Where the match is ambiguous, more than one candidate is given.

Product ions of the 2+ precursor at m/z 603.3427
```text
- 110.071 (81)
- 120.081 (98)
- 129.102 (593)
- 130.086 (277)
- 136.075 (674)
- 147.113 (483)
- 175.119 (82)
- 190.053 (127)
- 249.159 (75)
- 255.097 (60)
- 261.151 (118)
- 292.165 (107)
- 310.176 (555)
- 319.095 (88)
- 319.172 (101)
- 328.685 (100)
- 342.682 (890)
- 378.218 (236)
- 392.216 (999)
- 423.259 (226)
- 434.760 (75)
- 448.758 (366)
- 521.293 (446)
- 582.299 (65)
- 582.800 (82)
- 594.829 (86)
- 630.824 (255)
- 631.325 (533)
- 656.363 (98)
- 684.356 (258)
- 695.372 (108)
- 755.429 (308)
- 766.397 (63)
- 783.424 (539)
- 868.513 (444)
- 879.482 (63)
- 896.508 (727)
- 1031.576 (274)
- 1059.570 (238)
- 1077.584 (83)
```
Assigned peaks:
- y1, 147.113
- y2, 310.176
- y3, 423.259
- b4, 521.293
- b4++, 261.151
- b5, 684.356
- b5++, 342.682
- b6, 783.424
- b6++, 392.216
- b7, 896.508
- b7++, 448.758
- b8, 1059.570
- y1-H2O, 129.102
- y1-NH3, 130.086
- y2-H2O, 292.165
- b6-NH3, 766.397
- b7-NH3, 879.482
- a5, 656.363
- a6, 755.429
- a7, 868.513
- a8, 1031.576
- parent-NH3++, 594.829
- imm(H), 110.071
- imm(Y), 136.075
Call: RLNHYVLYK 0.99
Theoretical neutral mass: 1204.6717 Da
Precursor error: -0.7 ppm
Share of listed intensity explained: 80%
Cleavages seen: 5 of 8
Species: Homo sapiens
Neutral mass: 1204.671 Da
Order not shown by the fragments: R1-H4

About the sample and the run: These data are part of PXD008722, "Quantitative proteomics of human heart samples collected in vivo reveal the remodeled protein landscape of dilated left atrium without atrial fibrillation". Biological source: Homo sapiens. Conditions of this sample: material: right atrium biopsy; clinical group: mitral valve regurgitation; fraction: 4. Peptides were produced with trypsin as the protease. How were the spectra acquired? On Q Exactive, using HCD.